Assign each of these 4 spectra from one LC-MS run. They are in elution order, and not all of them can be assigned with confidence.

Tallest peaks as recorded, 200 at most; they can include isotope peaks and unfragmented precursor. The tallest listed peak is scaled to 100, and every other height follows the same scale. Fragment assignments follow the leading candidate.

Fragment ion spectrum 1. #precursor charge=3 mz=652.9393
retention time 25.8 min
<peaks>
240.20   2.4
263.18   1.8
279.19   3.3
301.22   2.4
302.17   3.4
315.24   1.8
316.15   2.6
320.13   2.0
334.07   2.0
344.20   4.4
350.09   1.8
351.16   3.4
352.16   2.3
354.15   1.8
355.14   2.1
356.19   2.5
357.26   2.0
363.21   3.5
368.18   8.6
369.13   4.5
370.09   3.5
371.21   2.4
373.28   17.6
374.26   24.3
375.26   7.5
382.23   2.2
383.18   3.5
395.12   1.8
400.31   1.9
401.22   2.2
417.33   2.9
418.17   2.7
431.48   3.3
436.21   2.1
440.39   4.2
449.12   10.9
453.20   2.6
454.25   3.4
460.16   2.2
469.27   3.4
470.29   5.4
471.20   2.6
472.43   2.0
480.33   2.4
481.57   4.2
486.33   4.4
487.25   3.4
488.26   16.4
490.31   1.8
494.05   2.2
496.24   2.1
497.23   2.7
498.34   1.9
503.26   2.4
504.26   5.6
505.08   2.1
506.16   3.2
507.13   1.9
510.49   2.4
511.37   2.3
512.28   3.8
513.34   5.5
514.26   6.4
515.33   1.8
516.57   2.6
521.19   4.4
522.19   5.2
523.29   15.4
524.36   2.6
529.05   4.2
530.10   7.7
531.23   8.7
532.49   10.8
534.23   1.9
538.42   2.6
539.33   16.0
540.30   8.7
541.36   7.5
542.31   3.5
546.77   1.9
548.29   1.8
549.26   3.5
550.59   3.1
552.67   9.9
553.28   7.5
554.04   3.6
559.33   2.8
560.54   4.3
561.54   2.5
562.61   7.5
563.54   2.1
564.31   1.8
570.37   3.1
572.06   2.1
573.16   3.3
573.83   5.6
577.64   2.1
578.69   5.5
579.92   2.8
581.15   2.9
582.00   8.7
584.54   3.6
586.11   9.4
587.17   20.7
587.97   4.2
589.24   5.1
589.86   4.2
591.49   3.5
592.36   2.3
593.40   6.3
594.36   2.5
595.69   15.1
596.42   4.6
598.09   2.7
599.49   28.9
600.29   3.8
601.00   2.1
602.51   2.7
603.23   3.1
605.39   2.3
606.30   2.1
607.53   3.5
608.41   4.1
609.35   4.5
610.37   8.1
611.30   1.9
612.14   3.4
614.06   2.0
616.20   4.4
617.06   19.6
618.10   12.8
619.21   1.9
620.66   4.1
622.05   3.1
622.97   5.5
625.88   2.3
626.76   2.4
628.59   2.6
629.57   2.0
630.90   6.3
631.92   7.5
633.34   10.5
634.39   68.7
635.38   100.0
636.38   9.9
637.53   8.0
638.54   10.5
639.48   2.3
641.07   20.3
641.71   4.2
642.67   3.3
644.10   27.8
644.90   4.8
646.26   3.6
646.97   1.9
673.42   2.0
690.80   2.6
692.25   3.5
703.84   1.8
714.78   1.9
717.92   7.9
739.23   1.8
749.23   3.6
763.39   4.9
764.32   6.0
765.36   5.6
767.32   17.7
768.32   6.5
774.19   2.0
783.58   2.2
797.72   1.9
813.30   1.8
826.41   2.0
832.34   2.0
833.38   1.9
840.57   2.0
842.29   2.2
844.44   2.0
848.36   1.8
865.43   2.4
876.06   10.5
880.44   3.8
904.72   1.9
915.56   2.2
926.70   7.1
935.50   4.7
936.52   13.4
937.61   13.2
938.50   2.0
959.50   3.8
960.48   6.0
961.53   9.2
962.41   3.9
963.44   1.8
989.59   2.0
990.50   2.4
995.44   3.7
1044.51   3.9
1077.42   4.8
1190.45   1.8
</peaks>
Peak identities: y3 363.21 | y4 523.29 | y6 767.32 | y7 880.44 | y8 995.44 | b5 559.33 | b9 1077.42 | b9^2 539.33 | b10^2 595.69 | b14^2 876.06 | y5-17 635.38 | y4 13C 524.36 | y5-17 13C 636.38 | y6 13C 768.32
Proposed sequence: SSDRLNC(cam)EDIDEC(cam)RTS
Probability: 99%
Could also be: -
Formula: C73H121N25O34S2 | Bonds covered: 7 of 15 | Species: Homo sapiens | Measured neutral mass: 1955.796 Da

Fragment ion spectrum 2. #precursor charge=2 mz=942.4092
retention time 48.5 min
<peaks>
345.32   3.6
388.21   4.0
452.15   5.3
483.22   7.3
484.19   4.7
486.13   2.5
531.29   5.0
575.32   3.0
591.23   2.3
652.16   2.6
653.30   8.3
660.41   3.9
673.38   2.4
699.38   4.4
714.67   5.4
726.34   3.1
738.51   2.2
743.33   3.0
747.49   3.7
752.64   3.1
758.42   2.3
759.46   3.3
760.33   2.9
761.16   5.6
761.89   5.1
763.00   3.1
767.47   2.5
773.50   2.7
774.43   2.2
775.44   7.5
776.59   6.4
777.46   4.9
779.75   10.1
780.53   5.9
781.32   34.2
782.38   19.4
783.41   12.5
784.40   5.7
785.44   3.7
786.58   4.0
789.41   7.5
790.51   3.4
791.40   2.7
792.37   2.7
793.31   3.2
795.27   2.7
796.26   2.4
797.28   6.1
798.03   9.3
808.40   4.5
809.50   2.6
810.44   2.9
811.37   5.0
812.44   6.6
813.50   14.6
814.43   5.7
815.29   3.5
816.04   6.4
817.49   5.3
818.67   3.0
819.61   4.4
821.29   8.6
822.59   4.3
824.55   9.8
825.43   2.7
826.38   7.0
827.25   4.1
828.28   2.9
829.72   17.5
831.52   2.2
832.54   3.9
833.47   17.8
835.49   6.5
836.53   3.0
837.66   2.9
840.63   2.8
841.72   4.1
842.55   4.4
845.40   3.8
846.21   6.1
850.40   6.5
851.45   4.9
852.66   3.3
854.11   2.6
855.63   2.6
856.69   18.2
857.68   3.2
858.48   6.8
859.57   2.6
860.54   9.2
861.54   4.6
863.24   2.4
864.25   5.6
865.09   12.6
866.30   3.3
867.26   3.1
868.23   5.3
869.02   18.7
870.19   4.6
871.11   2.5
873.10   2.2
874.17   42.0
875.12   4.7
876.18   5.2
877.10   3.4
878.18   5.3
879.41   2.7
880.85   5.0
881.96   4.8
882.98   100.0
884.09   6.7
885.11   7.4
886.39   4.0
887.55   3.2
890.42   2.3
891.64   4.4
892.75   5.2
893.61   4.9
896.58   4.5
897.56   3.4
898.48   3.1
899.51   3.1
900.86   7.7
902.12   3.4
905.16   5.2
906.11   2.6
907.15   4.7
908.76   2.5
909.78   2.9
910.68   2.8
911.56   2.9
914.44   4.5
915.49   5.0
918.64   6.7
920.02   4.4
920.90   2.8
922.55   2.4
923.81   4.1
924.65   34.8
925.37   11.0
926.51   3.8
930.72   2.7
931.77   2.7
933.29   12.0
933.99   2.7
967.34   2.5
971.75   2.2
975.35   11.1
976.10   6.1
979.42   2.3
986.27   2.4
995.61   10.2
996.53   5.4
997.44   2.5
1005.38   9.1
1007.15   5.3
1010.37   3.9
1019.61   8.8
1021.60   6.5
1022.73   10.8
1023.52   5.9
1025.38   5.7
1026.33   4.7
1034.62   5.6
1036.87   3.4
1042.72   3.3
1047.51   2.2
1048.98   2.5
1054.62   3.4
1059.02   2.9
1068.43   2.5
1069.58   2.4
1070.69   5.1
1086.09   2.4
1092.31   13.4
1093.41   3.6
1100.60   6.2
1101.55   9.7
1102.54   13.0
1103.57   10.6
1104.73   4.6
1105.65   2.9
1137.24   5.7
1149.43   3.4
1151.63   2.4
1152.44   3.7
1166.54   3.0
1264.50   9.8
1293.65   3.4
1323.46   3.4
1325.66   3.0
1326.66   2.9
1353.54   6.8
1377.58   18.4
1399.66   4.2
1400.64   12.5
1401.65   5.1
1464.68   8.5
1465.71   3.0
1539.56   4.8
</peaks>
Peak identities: y10 1010.37 | y11 1166.54 | y15^2 821.29 | b7 874.17 | b8 1005.38 | b9 1092.31 | b11 1264.50 | b12 1377.58 | b13 1464.68 | b15^2 833.47 | b16^2 882.98 | parent-18^2 933.29 | b7 13C 875.12 | b9 13C 1093.41 | b13 13C 1465.71
Proposed sequence: LEGEEC(cam)RMSGDLSSNVT
Probability: 99%
Could also be: -
Formula: C73H122N22O32S2 | Bonds covered: 10 of 16 | Species: Homo sapiens | Measured neutral mass: 1882.804 Da

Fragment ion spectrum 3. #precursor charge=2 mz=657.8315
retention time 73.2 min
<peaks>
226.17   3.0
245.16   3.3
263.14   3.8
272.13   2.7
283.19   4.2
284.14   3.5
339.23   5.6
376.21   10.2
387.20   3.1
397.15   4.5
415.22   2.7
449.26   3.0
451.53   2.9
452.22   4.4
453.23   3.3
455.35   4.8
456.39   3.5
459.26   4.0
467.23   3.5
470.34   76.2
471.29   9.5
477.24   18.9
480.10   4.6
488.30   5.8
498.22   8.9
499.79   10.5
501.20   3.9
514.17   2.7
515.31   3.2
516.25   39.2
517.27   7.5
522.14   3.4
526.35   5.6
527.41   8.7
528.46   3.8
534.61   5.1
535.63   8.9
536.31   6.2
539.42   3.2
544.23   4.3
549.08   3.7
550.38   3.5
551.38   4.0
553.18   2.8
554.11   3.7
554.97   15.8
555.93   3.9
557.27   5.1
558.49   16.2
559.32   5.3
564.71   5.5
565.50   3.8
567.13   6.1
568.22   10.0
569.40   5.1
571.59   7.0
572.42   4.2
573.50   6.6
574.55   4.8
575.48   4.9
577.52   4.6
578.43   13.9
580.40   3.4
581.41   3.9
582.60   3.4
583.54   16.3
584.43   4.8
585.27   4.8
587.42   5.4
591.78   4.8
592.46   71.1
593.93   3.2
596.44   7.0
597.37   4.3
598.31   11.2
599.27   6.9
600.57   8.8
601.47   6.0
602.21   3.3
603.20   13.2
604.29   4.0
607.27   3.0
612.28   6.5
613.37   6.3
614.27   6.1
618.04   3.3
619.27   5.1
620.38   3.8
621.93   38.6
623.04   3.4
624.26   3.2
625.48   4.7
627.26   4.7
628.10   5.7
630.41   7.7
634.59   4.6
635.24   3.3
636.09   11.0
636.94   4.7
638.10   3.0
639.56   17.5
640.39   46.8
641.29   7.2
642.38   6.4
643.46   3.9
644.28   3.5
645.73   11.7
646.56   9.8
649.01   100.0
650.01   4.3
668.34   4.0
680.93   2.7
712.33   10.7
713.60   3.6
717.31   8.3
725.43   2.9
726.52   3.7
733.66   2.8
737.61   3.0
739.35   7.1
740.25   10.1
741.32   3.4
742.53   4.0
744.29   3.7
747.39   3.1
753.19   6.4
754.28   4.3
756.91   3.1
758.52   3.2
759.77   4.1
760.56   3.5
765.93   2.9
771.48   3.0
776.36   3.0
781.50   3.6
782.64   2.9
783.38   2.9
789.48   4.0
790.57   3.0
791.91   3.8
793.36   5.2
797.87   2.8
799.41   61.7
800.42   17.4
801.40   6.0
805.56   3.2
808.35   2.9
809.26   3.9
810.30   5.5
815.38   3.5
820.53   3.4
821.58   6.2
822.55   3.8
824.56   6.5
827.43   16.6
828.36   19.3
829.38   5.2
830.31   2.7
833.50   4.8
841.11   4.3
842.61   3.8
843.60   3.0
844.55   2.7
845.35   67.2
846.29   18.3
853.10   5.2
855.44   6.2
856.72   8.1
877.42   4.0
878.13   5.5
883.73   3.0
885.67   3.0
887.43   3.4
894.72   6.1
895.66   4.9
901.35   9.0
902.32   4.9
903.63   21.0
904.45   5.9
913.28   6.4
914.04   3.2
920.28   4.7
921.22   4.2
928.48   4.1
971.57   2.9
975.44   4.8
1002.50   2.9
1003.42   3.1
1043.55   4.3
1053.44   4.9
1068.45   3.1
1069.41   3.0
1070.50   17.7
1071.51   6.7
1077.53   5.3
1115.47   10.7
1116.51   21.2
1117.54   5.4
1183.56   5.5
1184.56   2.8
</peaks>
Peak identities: y2 245.16 | y4 470.34 | y5 598.31 | y6 712.33 | y7 799.41 | y8 928.48 | b3 272.13 | b4 387.20 | b5 516.25 | b6 603.20 | b7 717.31 | b8 845.35 | b10 1070.50 | b11 1183.56 | b5-18 498.22 | b6-18 585.27 | b8-18 827.43 | b8-17 828.36 | b10-17 1053.44 | parent-18^2 649.01 | y4 13C 471.29 | b5 13C 517.27 | b6 13C 604.29 | y7 13C 800.42 | b8-17 13C 829.38 | b8 13C 846.29 | b10 13C 1071.51 | b11 13C 1184.56
Proposed sequence: GITN(deam)ESNQPQIL
Probability: 90%
Could also be: -
Formula: C55H91N15O22 | Bonds covered: 8 of 11 | Species: Homo sapiens | Measured neutral mass: 1313.648 Da

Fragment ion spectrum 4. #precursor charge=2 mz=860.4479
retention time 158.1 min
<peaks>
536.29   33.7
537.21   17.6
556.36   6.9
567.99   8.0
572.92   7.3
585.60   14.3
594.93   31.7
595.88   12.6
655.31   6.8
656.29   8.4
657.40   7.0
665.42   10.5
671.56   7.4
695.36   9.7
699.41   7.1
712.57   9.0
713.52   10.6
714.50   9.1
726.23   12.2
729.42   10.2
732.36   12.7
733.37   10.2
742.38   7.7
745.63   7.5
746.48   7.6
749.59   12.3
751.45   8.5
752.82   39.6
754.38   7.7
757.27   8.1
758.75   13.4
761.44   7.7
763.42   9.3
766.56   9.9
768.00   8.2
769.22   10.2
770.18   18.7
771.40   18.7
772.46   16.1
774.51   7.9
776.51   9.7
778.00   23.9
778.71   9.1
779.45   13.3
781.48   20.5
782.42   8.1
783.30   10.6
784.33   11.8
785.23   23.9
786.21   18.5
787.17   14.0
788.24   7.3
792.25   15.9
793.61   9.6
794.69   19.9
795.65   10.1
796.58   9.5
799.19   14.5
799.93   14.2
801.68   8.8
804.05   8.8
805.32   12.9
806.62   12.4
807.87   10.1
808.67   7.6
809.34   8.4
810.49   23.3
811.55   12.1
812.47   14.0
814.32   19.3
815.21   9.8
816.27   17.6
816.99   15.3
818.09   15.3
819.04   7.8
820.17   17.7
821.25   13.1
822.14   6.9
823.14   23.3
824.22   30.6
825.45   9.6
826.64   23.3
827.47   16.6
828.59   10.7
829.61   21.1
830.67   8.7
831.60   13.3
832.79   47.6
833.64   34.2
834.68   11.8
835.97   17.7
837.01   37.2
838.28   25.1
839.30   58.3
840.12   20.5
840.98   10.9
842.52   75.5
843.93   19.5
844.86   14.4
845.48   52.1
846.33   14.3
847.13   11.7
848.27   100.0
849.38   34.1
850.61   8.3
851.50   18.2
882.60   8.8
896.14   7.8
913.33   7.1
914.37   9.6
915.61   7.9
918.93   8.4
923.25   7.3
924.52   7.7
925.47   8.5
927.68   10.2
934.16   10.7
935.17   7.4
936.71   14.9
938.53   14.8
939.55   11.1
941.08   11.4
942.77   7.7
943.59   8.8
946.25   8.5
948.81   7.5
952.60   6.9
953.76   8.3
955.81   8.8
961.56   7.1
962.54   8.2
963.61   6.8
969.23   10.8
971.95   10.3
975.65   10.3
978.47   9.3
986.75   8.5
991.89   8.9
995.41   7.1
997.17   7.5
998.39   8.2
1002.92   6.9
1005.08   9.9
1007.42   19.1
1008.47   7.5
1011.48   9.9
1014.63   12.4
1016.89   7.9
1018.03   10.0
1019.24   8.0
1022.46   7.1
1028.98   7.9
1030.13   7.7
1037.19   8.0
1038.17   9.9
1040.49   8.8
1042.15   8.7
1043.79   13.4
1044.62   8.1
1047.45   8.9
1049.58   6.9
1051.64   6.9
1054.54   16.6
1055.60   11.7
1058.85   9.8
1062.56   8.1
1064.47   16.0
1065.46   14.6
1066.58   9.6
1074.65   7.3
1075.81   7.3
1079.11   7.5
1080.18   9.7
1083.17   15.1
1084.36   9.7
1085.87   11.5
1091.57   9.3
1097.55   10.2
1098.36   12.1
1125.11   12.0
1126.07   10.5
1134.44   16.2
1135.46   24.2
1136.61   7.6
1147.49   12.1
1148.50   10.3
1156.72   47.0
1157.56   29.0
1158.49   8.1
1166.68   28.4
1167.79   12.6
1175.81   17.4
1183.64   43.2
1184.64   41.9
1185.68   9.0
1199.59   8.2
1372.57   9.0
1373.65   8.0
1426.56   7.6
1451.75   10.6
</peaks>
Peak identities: y5 536.29 | y8 938.53 | y10 1134.44 | b7 781.48 | b9 1054.54 | b10 1183.64 | b8-17 924.52 | y6 or b6-17 665.42 | b7 13C 782.42 | y8 13C 939.55 | b9 13C 1055.60
Proposed sequence: LIFPNPVC(cam)LEPGISY with an M+1 precursor
Probability: 50%
Could also be: -
Measured neutral mass: 1718.881 Da (M+1 peak)

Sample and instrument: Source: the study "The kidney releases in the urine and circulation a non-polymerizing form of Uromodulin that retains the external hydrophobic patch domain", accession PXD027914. Biological source: Homo sapiens. Conditions of this sample: method: Orbitrap Fusion Lumos, chymotrypsin digest, CID. Peptides were produced with chymotrypsin as the protease. Ion dissociation was performed by CID. The fragment scans are low resolution (about ±0.5 m/z).